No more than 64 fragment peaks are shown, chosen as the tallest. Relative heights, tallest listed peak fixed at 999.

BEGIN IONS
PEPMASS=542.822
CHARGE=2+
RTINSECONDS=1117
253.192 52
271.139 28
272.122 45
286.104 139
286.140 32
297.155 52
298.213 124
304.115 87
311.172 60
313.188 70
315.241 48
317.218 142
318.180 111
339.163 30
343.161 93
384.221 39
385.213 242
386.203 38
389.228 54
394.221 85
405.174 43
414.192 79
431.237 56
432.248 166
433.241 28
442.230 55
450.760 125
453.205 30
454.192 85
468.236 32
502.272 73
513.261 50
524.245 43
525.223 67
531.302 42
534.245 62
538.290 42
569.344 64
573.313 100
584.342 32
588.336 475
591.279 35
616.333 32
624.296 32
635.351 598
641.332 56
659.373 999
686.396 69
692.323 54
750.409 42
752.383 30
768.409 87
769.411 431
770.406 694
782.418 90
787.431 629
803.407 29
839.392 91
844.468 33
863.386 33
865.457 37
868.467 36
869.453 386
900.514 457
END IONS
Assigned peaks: 317.218 is y(3), 432.248 is y(4), 588.336 is y(6), 659.373 is y(7), 787.431 is y(8), 394.221 is y(8)²⁺, 900.514 is y(9), 450.760 is y(9)²⁺, 298.213 is b(3), 770.406 is y(8)-NH3, 385.213 is y(8)-H2O²⁺, 750.409 is b(8)-H2O, 272.122 is internal GVD, 286.140 is internal VDA, 313.188 is internal IQA, 343.161 is internal AGVD
Peptide: ALIQAGVDAVK
Assignment confidence: 99%
Modifications: none
Formula: C48H85N13O15
Calculated monoisotopic mass: 1083.6288 Da
Bonds covered: 6 of 10
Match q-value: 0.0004
Organism: Myxococcus xanthus
Measured neutral mass: 1083.629 Da
Order not fixed by the main ion series: A1-L2, G6-V7, A9-K11
Likely co-fragmented peptide: SESFPYTVR [z=2] - 304.115 is b(3), 635.351 is y(5), 782.418 is y(6), 869.453 is y(7)

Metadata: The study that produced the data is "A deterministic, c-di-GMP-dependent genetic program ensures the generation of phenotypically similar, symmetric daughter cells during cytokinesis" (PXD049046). Biological source: Myxococcus xanthus. Proteins were subjected to digestion with trypsin. Measured on Orbitrap Exploris 480 (HCD).